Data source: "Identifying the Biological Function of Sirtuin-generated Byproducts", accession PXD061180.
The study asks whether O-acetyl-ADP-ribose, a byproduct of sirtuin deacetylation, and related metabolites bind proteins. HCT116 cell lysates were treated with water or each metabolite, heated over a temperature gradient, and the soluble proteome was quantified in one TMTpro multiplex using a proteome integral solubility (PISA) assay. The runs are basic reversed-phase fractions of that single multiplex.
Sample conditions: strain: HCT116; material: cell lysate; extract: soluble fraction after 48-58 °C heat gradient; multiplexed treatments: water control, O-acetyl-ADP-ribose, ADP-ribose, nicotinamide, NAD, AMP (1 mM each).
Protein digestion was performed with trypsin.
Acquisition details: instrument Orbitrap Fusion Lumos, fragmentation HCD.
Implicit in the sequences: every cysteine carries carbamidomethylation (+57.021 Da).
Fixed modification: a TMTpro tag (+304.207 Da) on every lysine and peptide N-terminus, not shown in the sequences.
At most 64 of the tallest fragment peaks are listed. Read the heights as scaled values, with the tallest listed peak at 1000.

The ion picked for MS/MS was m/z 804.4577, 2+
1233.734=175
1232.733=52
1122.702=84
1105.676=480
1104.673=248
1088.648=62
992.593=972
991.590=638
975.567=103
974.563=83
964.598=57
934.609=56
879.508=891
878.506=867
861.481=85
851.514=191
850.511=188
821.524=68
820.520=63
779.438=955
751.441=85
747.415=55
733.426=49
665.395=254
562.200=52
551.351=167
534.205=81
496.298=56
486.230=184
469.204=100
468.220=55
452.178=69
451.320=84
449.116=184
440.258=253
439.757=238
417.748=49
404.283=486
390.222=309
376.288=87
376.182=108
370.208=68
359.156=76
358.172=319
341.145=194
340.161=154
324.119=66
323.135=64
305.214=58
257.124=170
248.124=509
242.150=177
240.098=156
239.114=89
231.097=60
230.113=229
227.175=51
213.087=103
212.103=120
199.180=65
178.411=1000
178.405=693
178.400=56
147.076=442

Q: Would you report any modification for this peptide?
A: Nope.

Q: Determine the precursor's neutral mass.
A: Result 1606.901 Da; calc: (m/z − 1.00728) × 2.

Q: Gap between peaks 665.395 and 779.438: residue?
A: Spacing 114.043 -> asparagine (N), residue mass 114.043.

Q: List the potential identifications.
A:
1. VFNNVLLQQTQ (prob. 99%)

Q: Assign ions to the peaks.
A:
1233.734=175 [?]
1232.733=52 [b8]
1122.702=84 [?]
1105.676=480 [?]
1104.673=248 [b7]
1088.648=62 [?]
992.593=972 [?]
991.590=638 [b6]
975.567=103 [?]
974.563=83 [b6-17]
964.598=57 [?]
934.609=56 [?]
879.508=891 [b5 iso1]
878.506=867 [b5]
861.481=85 [b5-17]
851.514=191 [a5 iso1]
850.511=188 [a5]
821.524=68 [?]
820.520=63 [?]
779.438=955 [b4]
751.441=85 [a4]
747.415=55 [?]
733.426=49 [?]
665.395=254 [b3]
562.200=52 [?]
551.351=167 [b2]
534.205=81 [?]
496.298=56 [?]
486.230=184 [y4-18]
469.204=100 [?]
468.220=55 [?]
452.178=69 [?]
451.320=84 [?]
449.116=184 [?]
440.258=253 [?]
439.757=238 [?]
417.748=49 [?]
404.283=486 [b1]
390.222=309 [?]
376.288=87 [a1]
376.182=108 [y3]
370.208=68 [internal-LQQ]
359.156=76 [y3-17]
358.172=319 [y3-18]
341.145=194 [?]
340.161=154 [?]
324.119=66 [?]
323.135=64 [?]
305.214=58 [tag ion]
257.124=170 [internal-QQ]
248.124=509 [y2]
242.150=177 [internal-LQ]
240.098=156 [?]
239.114=89 [?]
231.097=60 [y2-17]
230.113=229 [y2-18]
227.175=51 [internal-LL]
213.087=103 [?]
212.103=120 [?]
199.180=65 [internal-LL-28]
178.411=1000 [?]
178.405=693 [?]
178.400=56 [?]
147.076=442 [y1]

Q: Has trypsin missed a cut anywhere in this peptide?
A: Zero missed sites.

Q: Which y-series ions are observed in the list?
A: y1, y2 and y3.